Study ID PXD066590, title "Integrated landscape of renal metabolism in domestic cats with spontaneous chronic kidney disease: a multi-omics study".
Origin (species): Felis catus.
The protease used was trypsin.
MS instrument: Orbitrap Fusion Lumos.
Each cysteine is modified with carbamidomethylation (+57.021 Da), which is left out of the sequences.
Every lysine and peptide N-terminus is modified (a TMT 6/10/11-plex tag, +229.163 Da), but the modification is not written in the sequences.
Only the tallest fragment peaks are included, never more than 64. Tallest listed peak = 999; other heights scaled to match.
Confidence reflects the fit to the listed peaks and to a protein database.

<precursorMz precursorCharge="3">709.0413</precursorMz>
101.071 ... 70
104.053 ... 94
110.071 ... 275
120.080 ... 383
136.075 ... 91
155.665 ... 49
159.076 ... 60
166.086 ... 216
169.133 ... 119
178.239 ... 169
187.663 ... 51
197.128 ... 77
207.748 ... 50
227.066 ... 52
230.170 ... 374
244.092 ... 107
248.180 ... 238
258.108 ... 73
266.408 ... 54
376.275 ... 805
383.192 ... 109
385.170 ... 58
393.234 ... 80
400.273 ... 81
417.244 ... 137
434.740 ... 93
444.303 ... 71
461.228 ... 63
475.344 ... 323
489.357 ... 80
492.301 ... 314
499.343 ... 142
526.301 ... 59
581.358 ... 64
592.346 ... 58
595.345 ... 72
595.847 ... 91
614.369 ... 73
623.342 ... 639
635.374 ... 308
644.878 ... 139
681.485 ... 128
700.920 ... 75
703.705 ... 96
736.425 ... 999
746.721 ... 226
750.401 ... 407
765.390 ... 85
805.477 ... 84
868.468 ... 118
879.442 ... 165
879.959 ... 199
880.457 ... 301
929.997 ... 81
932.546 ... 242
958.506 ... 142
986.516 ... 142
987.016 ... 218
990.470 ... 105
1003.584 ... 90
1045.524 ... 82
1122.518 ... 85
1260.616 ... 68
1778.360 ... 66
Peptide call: YVMLPVADQEN[Deamidated]CVK
Chance of being right: 99%
Runners-up: nothing close
PTMs: deamidation on N11; Order not fixed by the main ion series: P5-V6, D8-Q9
Peaks accounted for: 376.28 is y1, 475.34 is y2, 635.37 is y3, 750.40 is y4, 879.44 is y5, 1122.52 is y7, 393.23 is b1, 492.30 is b2, 623.34 is b3, 736.43 is b4, 932.55 is b6, 1003.58 is b7, 990.47 is y6-NH3, 595.35 is a3, 169.13 is int(PV-CO), 197.13 is int(PV), 244.09 is int(DQ), 258.11 is int(QE), 383.19 is int(PVAD), 101.07 is Imm-Q, 104.05 is Imm-M, 136.08 is Imm-Y, 230.17 is whole tag